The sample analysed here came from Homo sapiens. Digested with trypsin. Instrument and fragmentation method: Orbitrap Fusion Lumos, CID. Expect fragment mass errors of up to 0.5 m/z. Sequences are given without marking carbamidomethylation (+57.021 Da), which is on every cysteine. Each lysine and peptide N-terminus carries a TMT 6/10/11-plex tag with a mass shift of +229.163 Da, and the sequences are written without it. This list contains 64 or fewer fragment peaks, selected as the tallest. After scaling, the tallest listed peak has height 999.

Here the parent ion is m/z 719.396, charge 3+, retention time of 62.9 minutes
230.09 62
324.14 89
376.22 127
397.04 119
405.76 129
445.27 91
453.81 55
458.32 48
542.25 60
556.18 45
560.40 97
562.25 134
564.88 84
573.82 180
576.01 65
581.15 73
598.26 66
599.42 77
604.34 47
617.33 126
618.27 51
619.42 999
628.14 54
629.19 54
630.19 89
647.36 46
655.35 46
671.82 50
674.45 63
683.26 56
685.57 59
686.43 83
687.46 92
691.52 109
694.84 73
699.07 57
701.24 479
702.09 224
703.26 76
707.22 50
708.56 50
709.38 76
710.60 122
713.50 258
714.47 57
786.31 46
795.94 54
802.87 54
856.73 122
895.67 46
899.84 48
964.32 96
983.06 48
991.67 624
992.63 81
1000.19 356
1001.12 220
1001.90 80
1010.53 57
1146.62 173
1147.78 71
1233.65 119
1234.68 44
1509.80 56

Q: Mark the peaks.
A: y3^2+ (324.14), b7^2+ (405.76), b3 (445.27), b4 (542.25), y8-18^2+ (564.88), y8^2+ (573.82), b5 (599.42), y9^2+ (617.33), y3 (647.36), y14^2+ (856.73), y15^2+ (899.84), b16^2+ (991.67), b9 (1010.53), y8 (1146.62), y8 iso1 (1147.78), y9 (1233.65), y9 iso1 (1234.68), b14 (1509.80)

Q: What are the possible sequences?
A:
* GASPGNPLSPSLSDKDR | confident

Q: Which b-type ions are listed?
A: b3, b4, b5, b7, b9, b14 and b16.

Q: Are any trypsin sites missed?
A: No cut occurred after K15, so the count is 1.

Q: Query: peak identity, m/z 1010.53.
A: Ion b9 is the peak at m/z 1010.53: the first 9 residues (GASPGNPLS), charge 1+.

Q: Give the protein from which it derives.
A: Retinoic acid-induced protein 1 (RAI1, Q7Z5J4), residues 1350 to 1366.